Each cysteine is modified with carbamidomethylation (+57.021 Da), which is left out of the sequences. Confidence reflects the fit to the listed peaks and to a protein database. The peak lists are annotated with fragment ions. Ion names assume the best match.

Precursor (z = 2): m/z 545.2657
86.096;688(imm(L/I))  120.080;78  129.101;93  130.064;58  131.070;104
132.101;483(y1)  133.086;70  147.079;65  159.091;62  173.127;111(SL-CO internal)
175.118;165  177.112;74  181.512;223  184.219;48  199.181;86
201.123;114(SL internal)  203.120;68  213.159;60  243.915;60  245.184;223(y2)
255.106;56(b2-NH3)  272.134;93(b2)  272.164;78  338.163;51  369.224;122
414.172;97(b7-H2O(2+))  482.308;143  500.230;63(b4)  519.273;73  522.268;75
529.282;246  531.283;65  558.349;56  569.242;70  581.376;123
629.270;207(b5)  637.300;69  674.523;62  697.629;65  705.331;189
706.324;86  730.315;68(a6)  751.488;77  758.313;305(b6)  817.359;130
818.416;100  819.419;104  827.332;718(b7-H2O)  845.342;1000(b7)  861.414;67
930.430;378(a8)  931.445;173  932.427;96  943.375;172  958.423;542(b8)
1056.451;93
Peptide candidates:
1. DRPMEESLL 99%
PTMs: none
Mass error: -0.3 ppm
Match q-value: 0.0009
Protein: Glutamine--tRNA ligase (QARS1, P47897)
Position in protein: 377-385
Species: Homo sapiens
Observed mass: 1088.517 Da
Peptide ends: one end was not made by the enzyme

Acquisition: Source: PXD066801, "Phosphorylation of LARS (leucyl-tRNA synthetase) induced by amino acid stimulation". Sample from Homo sapiens. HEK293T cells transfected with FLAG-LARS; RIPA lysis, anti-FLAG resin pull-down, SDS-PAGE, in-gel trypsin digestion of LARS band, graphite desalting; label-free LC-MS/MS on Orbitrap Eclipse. Conditions of this sample: strain: HEK293T; material: cells; genotype: overexpression of FLAG-tagged LARS; extract: anti-FLAG affinity purification, in-gel digest of LARS band. Protein cleavage by trypsin. Mass spectrometer used: Orbitrap Eclipse.